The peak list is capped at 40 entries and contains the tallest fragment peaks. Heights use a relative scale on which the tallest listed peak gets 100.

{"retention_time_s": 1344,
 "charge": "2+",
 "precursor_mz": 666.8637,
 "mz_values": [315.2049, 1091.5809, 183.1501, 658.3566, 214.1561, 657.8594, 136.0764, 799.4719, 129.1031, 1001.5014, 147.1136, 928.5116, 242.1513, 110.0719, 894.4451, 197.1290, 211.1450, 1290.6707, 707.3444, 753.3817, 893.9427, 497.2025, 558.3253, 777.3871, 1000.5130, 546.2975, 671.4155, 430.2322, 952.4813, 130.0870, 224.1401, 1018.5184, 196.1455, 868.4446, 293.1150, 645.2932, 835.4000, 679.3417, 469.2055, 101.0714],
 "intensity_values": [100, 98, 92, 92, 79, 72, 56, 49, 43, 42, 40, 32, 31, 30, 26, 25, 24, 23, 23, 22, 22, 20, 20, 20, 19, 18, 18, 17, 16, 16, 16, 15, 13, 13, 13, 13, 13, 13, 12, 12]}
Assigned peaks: {"y3": 315.2049, "y10": 1091.5809, "parent-17^2": 658.3566, "a2": 214.1561, "parent-18^2": 657.8594, "imm Y": 136.0764, "y8": 799.4719, "y1-18": 129.1031, "b9-17": 1001.5014, "y1": 147.1136, "y9": 928.5116, "b2": 242.1513, "y5": 558.3253, "b9-18": 1000.5130, "y10^2": 546.2975, "y6": 671.4155, "y4": 430.2322, "y1-17": 130.0870, "b2-18": 224.1401, "b9": 1018.5184, "YE internal": 293.1150, "b6-17": 645.2932, "a1": 101.0714}
Best match: QIYEGAIKDPAK
Est. probability: 99%
Mods: none | Theoretical neutral mass: 1331.7085 Da | Explained intensity: 69% | Cleavages seen: 8 of 11 | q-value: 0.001 | Protein's organism: Acididesulfobacillus acetoxydans | Termini: one end was not made by the enzyme | Order not shown by the fragments: Q1-I2, G5-A6, P10-A11

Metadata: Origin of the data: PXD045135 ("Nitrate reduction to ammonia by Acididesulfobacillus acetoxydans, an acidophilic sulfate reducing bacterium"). The material is from Acididesulfobacillus acetoxydans. Sample conditions: strain: DSM 29876; material: cells; medium: anoxic basal medium with glycerol and yeast extract; time: mid-exponential phase; treatment: nitrate as electron acceptor (20 mM nitrate). Proteins were subjected to digestion with trypsin. Spectra were recorded on Orbitrap Exploris 480 using HCD fragmentation.